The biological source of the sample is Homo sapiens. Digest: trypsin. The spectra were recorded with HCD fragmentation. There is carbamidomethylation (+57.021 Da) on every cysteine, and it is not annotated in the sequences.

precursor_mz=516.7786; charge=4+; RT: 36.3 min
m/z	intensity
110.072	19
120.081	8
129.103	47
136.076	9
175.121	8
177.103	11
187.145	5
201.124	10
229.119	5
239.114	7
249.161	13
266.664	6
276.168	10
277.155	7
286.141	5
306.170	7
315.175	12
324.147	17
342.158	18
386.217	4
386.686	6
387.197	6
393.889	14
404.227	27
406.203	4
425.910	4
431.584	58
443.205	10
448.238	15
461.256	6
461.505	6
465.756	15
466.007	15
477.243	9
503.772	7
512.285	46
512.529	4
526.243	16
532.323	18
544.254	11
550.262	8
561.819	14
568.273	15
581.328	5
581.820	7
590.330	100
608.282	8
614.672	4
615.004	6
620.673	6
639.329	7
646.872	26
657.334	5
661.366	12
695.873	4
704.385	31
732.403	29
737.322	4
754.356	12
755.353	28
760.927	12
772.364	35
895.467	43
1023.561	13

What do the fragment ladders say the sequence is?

Precursor (4+) at m/z 516.7786: neutral mass 2063.085 Da.

From a start of water plus a proton (19.018), the y ions read from the C-terminal end:
y1 175.121: +156.103 = R
y2 276.168: +101.047 = T
y3 404.227: +128.059 = Q
y4 532.323: +128.096 = K
y5 661.366: +129.043 = E
y6 732.403: +71.037 = A
y7 895.467: +163.064 = Y
y8 1023.561: +128.094 = K
What is left from the last y ion to MH+: 1040.53 = a gap (residues unknown)

With a proton (1.007) as the starting point, the b ladder from the N-terminus reads:
b ion 342.158: +341.151 = a gap (residues unknown)
b ion 443.205: +101.047 = T
b ion 544.254: +101.049 = T
b ion 657.334: +113.080 = L/I
b ion 772.364: +115.030 = D

Between the cleavages of b 772.364 and y 1023.561, by the precursor mass: 269.17 = a gap (could be L/I + R, in either order)

Combined: [341.151 Da]TTLD[269.17 Da]KYAEKQTR. These steps give only the mass of each gap. L stands for leucine or isoleucine, which have the same mass.

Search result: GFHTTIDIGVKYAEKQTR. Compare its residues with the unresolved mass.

The gap of 341.151 is GFH, calculated 341.149.
The gap of 269.17 is IGV, calculated 269.174.
Peptide mass: 2063.080 Da (calculated).

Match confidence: 0.99
What each peak is: immonium H 110.072, immonium F 120.081, immonium Y 136.076, y1 175.121, a2 177.103, internal ID-CO 201.124, internal ID 229.119, internal HT 239.114, y4^2 266.664, y2 276.168, internal DIG 286.141, b3-H2O 324.147, b3 342.158, y3-H2O 386.217, b7^2 386.686, y3-NH3 387.197, y10^3 393.889, y3 404.227, y11^3 431.584, b4 443.205, y7^2 448.238, y16^4 465.756, y16^4 isotope 466.007, y8-NH3^2 503.772, y8^2 512.285, b5-H2O 526.243, y4 532.323, b5 544.254, y9^2 561.819, y10-H2O^2 581.328, y10-NH3^2 581.820, y10^2 590.330, y16^3 620.673, b6-H2O 639.329, y11^2 646.872, b6 657.334, y5 661.366, y12-NH3^2 695.873, y12^2 704.385, y6 732.403, b7-H2O 754.356, y13^2 760.927, b7 772.364, y7 895.467, y8 1023.561